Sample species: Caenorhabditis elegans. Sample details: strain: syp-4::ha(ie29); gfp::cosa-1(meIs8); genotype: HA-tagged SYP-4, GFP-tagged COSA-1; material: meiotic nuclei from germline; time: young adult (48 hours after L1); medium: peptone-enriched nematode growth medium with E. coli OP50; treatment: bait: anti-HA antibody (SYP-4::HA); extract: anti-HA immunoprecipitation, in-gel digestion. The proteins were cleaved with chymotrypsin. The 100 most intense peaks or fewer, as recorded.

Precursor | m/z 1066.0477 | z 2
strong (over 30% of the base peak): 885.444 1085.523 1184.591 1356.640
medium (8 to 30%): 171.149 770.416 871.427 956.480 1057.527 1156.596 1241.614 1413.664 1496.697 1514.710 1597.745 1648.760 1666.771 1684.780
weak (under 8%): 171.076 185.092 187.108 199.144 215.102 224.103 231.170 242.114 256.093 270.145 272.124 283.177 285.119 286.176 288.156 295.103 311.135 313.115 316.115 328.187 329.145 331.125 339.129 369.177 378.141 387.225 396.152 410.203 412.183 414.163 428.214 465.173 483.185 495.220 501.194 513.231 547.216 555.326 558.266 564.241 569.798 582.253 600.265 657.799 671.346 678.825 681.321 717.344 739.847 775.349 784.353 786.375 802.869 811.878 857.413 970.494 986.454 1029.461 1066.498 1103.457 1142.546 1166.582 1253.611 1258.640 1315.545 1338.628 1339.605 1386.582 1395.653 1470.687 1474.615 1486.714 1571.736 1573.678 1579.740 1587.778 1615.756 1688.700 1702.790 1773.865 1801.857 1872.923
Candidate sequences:
* VDIARSQDAEVGDGTTSVVVL (99%)
Formula: C89H151N25O35 | Mass error: +0.2 ppm | Explained intensity: 71% | Cleavages seen: 16 of 20 | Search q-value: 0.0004 | Protein: T-complex protein 1 subunit eta (cct-7, Q9TZS5) | Protein positions: 80-100 | Measured neutral mass: 2130.081 Da | Order not shown by the fragments: V1-D2, A4-R5, S6-Q7, V20-L21
Assignments:
171.149 → internal-VV-28
187.108 → a2
199.144 → internal-VV
215.102 → b2
231.170 → y2
270.145 → internal-TSV-18
272.124 → internal-VGD
286.176 → internal-SVV
288.156 → internal-TSV
313.115 → internal-SQD-18
316.115 → internal-DAE
328.187 → b3
329.145 → internal-VGDG
331.125 → internal-SQD
387.225 → internal-TSVV
555.326 → b5
678.825 → b13^2
770.416 → b7
885.444 → b8
956.480 → b9
1057.527 → precursor-17^2
1085.523 → b10
1156.596 → a11
1166.582 → b11-18
1184.591 → b11
1241.614 → b12
1338.628 → b13-18
1339.605 → b13-17
1356.640 → b13
1395.653 → b14-18
1413.664 → b14
1486.714 → a15
1496.697 → b15-18
1514.710 → b15
1597.745 → b16-18
1615.756 → b16
1684.780 → b17-18
1702.790 → b17
1773.865 → a18
1801.857 → b18